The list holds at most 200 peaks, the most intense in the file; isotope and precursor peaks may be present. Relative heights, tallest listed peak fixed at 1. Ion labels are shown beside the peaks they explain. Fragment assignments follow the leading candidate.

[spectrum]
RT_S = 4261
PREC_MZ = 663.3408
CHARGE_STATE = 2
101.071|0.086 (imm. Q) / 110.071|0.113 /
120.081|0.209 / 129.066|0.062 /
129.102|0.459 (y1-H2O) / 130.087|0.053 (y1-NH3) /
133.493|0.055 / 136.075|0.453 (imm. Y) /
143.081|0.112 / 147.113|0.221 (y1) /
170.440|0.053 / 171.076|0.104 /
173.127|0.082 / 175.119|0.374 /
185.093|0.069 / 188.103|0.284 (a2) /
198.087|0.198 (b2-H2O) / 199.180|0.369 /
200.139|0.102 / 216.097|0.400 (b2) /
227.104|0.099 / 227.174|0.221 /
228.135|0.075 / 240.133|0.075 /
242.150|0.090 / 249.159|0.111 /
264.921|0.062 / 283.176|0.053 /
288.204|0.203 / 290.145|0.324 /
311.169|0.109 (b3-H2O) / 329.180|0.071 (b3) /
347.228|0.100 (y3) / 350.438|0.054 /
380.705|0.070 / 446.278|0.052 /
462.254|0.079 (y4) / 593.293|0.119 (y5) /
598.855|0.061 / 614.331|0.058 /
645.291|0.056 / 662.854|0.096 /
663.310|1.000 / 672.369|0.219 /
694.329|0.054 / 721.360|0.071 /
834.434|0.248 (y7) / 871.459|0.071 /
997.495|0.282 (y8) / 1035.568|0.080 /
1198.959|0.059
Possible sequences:
1) NTLYLQMDSLK: firm, 99%
PTMs: none
Elemental formula: C58H96N14O19S
Calculated monoisotopic mass: 1324.6697 Da
Matched intensity: 39%
Measured neutral mass: 1324.667 Da

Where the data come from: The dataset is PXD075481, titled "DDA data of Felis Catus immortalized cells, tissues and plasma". The sample was sourced from Felis catus. Conditions of this sample: material: brain tissue; health: healthy. Protease: trypsin. Measured on Q Exactive HF (HCD).